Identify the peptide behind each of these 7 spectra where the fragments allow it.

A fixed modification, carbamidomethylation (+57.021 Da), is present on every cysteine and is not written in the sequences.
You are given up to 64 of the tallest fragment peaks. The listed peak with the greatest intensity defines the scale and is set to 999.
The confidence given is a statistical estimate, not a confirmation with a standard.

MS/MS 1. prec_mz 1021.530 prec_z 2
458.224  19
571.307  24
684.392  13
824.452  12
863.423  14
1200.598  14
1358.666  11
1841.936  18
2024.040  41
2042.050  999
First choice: SLQELLSAHSLSSWGAEVK - very likely
Chemical formula: C90H144N24O30
Monoisotopic mass: 2041.0480 Da
Explained intensity: 96%
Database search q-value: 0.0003
Fragment matches: 458.224 = b4; 571.307 = b5; 684.392 = b6; 824.452 = b8-H2O; 863.423 = y8; 1200.598 = y11; 1358.666 = y13; 1841.936 = y17; 2042.050 = precursor

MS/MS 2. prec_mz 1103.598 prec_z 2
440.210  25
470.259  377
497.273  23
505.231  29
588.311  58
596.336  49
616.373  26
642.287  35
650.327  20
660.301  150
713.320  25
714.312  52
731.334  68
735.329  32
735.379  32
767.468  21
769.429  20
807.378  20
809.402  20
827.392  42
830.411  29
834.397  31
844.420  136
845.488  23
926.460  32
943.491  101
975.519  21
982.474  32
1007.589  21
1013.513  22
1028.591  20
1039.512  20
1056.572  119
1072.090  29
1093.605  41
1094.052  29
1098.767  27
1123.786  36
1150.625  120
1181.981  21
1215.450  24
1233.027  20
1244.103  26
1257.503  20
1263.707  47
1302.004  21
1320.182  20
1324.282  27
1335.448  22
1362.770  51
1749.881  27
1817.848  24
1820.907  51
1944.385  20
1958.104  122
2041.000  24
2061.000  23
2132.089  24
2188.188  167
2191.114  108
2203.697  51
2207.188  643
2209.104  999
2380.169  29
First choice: M(+15.99)TPSNIAIVLGPNLLWPPEK - very likely
Chemical formula: C102H164N24O28S
Monoisotopic mass: 2205.1868 Da
Explained intensity: 34%
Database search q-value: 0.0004
Fragment matches: 470.259 = y4; 596.336 = internal-PSNIAI; 642.287 = b6-H2O; 660.301 = b6; 713.320 = b7-H2O; 714.312 = b7-NH3; 731.334 = b7; 769.429 = y6; 827.392 = b8-NH3; 844.420 = b8; 926.460 = b9-NH3; 943.491 = b9; 1056.572 = b10; 1093.605 = y9; 1150.625 = y10; 1263.707 = y11; 1362.770 = y12; 1958.104 = y18

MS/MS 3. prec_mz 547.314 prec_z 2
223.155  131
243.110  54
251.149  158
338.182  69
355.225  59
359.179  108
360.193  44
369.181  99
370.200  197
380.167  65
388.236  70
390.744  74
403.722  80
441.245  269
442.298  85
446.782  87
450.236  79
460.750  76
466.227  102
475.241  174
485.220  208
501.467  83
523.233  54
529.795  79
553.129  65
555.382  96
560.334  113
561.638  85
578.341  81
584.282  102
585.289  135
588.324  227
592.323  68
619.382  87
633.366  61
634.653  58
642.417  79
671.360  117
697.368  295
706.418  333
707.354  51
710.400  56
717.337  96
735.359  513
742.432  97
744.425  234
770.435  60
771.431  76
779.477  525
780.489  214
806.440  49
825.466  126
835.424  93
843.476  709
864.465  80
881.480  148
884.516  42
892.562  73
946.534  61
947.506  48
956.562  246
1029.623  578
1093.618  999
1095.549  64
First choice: HLHSIM(+15.99)VLK - near certain
Chemical formula: C49H84N14O12S
Monoisotopic mass: 1092.6114 Da
Explained intensity: 56%
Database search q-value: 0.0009
Fragment matches: 223.155 = a2; 251.149 = b2; 338.182 = internal-LHS; 359.179 = b6-H2O++; 360.193 = internal-IM(+15.99)V; 370.200 = b3-H2O; 442.298 = y4-CH4SO; 475.241 = b4; 485.220 = internal-HSIM(+15.99); 555.382 = y5-CH4SO; 588.324 = b5; 619.382 = y5; 642.417 = y6-CH4SO; 671.360 = b6-CH4SO; 706.418 = y6; 717.337 = b6-H2O; 735.359 = b6; 779.477 = y7-CH4SO; 825.466 = y7-H2O; 843.476 = y7; 892.562 = y8-CH4SO; 947.506 = b8; 956.562 = y8; 1093.618 = precursor

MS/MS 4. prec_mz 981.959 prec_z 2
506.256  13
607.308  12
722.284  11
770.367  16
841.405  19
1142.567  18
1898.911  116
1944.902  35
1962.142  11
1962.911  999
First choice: ATCIEM(+15.99)VTSLAYTHHGR - very likely
Chemical formula: C82H131N25O27S2
Monoisotopic mass: 1961.9088 Da
Explained intensity: 87%
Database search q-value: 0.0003
Fragment matches: 506.256 = y4; 607.308 = y5; 722.284 = b6; 770.367 = y6; 841.405 = y7; 1142.567 = y10; 1962.911 = precursor

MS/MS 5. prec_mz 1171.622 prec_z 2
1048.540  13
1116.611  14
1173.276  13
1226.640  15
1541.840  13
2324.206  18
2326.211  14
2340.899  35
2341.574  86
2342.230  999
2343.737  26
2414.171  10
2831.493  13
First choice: NLYQLSNLGIPGVWAFHIGSR - toss-up
Fragment matches: 1116.611 = b10; 1226.640 = y11; 2342.230 = precursor

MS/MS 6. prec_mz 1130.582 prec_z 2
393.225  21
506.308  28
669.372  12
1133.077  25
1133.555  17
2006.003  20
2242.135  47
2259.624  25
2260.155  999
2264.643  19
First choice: AALHLYSNTLNFQVSEVEPK - toss-up
Fragment matches: 393.225 = b4; 506.308 = b5; 669.372 = b6; 2260.155 = precursor

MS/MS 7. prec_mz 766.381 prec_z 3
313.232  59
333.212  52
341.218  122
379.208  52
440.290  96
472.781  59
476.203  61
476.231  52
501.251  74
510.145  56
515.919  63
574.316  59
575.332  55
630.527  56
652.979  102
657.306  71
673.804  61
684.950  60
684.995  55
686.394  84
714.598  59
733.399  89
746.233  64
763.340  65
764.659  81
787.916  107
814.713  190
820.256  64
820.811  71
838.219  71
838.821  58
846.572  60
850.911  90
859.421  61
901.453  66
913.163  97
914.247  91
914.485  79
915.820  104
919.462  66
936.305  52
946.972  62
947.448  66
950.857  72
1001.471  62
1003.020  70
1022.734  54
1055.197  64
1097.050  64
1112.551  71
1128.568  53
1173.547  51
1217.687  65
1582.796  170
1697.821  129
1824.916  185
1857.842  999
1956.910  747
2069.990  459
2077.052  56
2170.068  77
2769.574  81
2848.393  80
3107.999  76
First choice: GAVLVCDM(+15.99)SSNFLSRPVDVSK - very likely
Chemical formula: C97H161N27O33S2
Monoisotopic mass: 2296.1192 Da
Explained intensity: 41%
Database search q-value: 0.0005
Fragment matches: 333.212 = y3; 341.218 = b4; 440.290 = b5; 574.316 = y10++; 1582.796 = y14; 1697.821 = y15; 1857.842 = y16; 1956.910 = y17; 2069.990 = y18

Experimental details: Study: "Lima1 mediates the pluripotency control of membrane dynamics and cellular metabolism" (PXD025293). Biological source: Mus musculus. The study examines the role of Lima1 in mouse embryos and pluripotent stem cells, including its control by the naive pluripotency circuit and its function in membrane blebbing and mitochondrial energetics. This proteomics dataset identifies potential Lima1 interactors by proximity-dependent biotinylation followed by enrichment of biotinylated peptides. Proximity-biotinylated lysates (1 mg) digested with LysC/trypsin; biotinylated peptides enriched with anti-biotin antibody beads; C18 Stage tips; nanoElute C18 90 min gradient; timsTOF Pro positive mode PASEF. The proteins had been digested by trypsin. Acquisition instrument: timsTOF Pro. Charge deconvolution was applied to those fragments whose charge was readable.